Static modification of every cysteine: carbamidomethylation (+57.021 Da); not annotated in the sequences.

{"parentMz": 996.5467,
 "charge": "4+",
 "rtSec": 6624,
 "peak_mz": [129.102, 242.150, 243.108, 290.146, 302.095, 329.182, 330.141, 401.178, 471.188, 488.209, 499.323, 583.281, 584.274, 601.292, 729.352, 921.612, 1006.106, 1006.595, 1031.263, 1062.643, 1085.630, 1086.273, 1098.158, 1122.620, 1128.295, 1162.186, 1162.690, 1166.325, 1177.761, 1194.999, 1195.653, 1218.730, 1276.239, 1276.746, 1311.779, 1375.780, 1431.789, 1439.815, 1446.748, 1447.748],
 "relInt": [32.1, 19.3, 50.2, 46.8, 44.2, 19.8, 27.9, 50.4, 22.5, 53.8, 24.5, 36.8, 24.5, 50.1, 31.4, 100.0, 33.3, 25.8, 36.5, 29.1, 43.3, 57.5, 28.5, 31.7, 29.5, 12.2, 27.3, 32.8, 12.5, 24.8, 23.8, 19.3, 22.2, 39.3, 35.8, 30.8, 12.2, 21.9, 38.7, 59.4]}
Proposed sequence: ASNQSLQYNVQQADLQAINTYKDVIQKPVILGPVVK [90%]
Formula: C178H292N48O55
Share of listed intensity explained: 69%
Cleavages seen: 17 of 35
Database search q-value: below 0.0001
Protein match: Capsular polysaccharide biosynthesis protein CpsC (BSQ49_04375, A0A3Q8CSL6)
Protein positions: 62-97
Protein's organism: Liquorilactobacillus hordei
Neutral mass: 3982.158 Da
Order not fixed by the main ion series: A1-Q4, N9-V10, N19-I25, Q26-K27, P28-L31, G32-K36
Assignments: {"129.102": "y1-H2O", "242.150": "internal LQ", "243.108": "internal NQ", "329.182": "internal QSL", "330.141": "internal SNQ", "401.178": "b4", "471.188": "b5-NH3", "488.209": "b5", "499.323": "y5", "583.281": "b6-H2O", "584.274": "b6-NH3", "601.292": "b6", "729.352": "b7", "921.612": "y9", "1006.106": "y18^2", "1031.263": "y28^3", "1062.643": "y19^2", "1098.158": "y20^2", "1128.295": "y30^3", "1162.186": "y21^2", "1162.690": "y21^2 iso1", "1177.761": "y11", "1194.999": "y32^3", "1218.730": "y22^2", "1276.239": "y23^2", "1276.746": "y23^2 iso1", "1311.779": "y24^2", "1375.780": "y25^2", "1439.815": "y26^2"}

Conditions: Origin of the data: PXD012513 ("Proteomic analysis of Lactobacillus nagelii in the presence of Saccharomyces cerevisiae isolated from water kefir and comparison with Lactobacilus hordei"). Conditions of this sample: organism: Liquorilactobacillus hordei; strain: TMW 1.1822; material: whole culture cells; treatment: none (single culture); time: 10 hour; medium: water kefir medium. The protease used was trypsin. Note that the data were acquired on Q Exactive HF with HCD fragmentation.